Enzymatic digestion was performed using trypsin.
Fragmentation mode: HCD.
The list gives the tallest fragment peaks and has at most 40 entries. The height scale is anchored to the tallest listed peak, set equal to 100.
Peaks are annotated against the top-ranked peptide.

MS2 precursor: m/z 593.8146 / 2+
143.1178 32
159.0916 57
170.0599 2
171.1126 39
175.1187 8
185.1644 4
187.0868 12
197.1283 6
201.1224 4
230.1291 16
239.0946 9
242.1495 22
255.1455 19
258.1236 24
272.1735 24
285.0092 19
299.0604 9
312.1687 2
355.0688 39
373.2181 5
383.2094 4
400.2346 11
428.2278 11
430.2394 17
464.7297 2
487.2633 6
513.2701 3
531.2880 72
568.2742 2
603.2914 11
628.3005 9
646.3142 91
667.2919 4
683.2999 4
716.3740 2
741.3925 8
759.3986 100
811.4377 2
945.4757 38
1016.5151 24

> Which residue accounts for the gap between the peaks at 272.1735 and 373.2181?
Here the gap is 101.0446, a match for threonine (T) with its residue mass of 101.0477.

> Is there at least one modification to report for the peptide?
No, there is none to report.

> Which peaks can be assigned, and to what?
[(175.1187, "y1 +R"), (272.1735, "y2 +P"), (373.2181, "y3 +T"), (430.2394, "y4 +G"), (531.2880, "y5 +T"), (646.3142, "y6 +D"), (759.3986, "y7 +L"), (945.4757, "y8 +W"), (1016.5151, "y9 +A"), (171.1126, "b2 +GL"), (242.1495, "b3 +A"), (428.2278, "b4 +W"), (255.1455, "y2-17"), (628.3005, "y6-18"), (741.3925, "y7-18"), (464.7297, "y8-17(2+)"), (143.1178, "a2"), (400.2346, "a4"), (230.1291, "int(AW-28)"), (258.1236, "int(AW)"), (159.0916, "W immonium")]

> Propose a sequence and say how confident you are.
GLAWLDTGTPR - confident, 99%

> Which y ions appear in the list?
y1, y2, y3, y4, y5, y6, y7, y8 and y9.